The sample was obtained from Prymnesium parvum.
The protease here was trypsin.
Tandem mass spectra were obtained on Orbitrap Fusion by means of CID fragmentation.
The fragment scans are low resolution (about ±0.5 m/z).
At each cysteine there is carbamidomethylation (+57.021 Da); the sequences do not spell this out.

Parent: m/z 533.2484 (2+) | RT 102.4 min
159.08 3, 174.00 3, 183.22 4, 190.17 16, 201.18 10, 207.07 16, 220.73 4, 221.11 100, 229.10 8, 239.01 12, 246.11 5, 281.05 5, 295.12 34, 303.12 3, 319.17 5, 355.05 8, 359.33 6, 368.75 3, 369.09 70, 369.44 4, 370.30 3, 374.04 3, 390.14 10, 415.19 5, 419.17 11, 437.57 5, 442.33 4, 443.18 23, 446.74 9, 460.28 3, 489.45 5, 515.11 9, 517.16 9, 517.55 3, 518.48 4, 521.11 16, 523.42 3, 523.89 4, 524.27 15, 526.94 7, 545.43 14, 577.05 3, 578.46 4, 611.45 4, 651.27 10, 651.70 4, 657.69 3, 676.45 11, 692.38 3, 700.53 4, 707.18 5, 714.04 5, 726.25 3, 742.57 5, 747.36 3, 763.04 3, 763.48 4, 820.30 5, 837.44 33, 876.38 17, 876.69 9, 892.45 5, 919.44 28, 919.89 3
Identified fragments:
y2+ +VK	246.11
y3+ +L	359.33
y5+ +GE	545.43
y6+ +M	676.45
y7+ +A	747.36
y8+ +E	876.38
b1+ +[+42.0106]-M[+15.9949]	190.17
b2+ +E	319.17
b3+ +A	390.14
b4+ +M	521.11
b6+ +GE	707.18
b7+ +L	820.30
b8+ +V	919.44
p-H2O++	524.27
Matches:
1. [+42.0106]-M[+15.9949]EAMGELVK (0.65)
2. [+42.0106]-MEAM[+15.9949]GELVK (0.35)
These differ only in where the modification sits.
Source protein: Protein kinase domain-containing protein (AB1Y20_012103, A0AB34IQ98)
Location: 1-9
Measured neutral mass: 1064.482 Da